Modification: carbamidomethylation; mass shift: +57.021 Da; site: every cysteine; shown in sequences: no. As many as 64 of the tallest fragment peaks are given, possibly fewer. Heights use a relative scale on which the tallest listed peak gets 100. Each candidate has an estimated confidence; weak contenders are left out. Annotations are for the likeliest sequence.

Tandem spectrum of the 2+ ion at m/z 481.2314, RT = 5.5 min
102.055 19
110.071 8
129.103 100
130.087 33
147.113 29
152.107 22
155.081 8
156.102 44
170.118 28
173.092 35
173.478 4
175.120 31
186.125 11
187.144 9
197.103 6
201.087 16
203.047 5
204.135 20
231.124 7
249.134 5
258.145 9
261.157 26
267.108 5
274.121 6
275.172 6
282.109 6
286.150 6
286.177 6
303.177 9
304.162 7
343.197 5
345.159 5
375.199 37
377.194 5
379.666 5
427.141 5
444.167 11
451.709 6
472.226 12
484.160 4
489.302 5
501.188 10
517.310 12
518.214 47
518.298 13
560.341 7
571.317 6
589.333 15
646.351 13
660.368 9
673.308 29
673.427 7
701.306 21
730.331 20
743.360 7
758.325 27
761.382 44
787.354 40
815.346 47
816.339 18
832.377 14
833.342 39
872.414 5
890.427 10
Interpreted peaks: {"175.12": "y1", "303.18": "y2", "517.31": "y3", "646.35": "y4", "761.38": "y5", "890.43": "y6", "201.09": "b2", "787.35": "b6", "286.15": "y2-17", "743.36": "y5-18", "872.41": "y6-18", "427.14": "b4-18", "173.09": "a2", "472.23": "parent-18^2", "102.06": "Imm-E"}
Peptide: AEDEK(+86.04)QR [0.90]
Modified residues: hydroxyisobutyrylation on K5
Calculated mass: 960.4512 Da
Mass error: -3.1 ppm
Bonds covered: 6 of 6
Neutral mass: 960.448 Da
Residues whose order the peaks leave open: none

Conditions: In terms of species, the sample is from Mus musculus. The proteins had been digested by trypsin. Fragmentation was carried out by HCD, with Q Exactive Plus as the instrument.